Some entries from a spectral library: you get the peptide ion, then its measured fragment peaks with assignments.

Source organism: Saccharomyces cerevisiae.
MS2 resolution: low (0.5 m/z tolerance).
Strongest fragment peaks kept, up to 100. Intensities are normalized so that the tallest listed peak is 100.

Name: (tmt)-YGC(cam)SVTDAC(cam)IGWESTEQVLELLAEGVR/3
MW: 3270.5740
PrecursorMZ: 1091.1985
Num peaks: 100
331.3 13 y(3)
393.4 3 b(1)
460.3 12 y(4)
461.3 4 y(4) 13C
496.4 4
531.2 37 y(5)
532.2 16 y(5) 13C
626.4 4 y(6)-H2O
644.3 23 y(6)
645.5 11 y(6) 13C
707.7 7
749.3 4
757.5 17 y(7)
758.5 6 y(7) 13C
787.4 4
796.3 5 b(5)
797.3 6
801.9 4
818.6 5
856.6 4
878.2 5
886.4 21 y(8)
887.4 13 y(8) 13C
899.9 3
901.7 5
908.9 4
916.4 4
969.8 8
970.6 5
972.5 4
986.6 7
999.6 26 y(9)
1000.8 9 y(9) 13C
1012.4 12 b(7)
1013.5 8 b(7) 13C
1014.6 9 b(16)-H2O^2
1015.6 4
1026.2 4
1028.4 7
1030.4 6
1032.2 4
1041.0 5
1045.5 4
1053.7 6
1057.9 4
1064.0 10
1067.3 4
1069.8 4
1071.9 6
1073.3 4
1083.4 4 b(8)
1099.8 5
1104.6 7
1137.4 71 b(18)^2
1194.0 25 b(19)^2
1195.1 4
1197.1 3
1226.6 9 b(9)-NH3 or y(11)
1227.6 10
1228.5 4
1243.3 5
1244.3 6
1248.6 6
1249.5 3
1256.6 4
1258.0 24 b(20)^2
1258.8 27
1259.6 4
1306.5 4
1314.9 100 b(21)^2
1315.9 7
1326.4 4
1356.6 27 b(10)
1357.5 19 b(10) 13C
1358.6 6
1371.6 87 b(22)^2
1381.7 8
1406.9 29 b(23)^2
1407.6 24
1411.7 5 y(25)^2
1413.8 5
1448.8 4
1456.9 7 y(13)
1471.6 26 b(24)^2
1472.5 9
1490.8 4 b(25)-H2O^2
1500.1 8 b(25)^2
1500.8 7
1544.0 5 y(14)
1545.0 8
1548.9 11
1549.8 59
1586.4 4
1599.7 9 b(12)
1600.6 15
1728.8 12 b(13)
1729.7 10 b(13) 13C
1730.8 4
1916.7 6
1917.9 5
Confidence: confident, 99%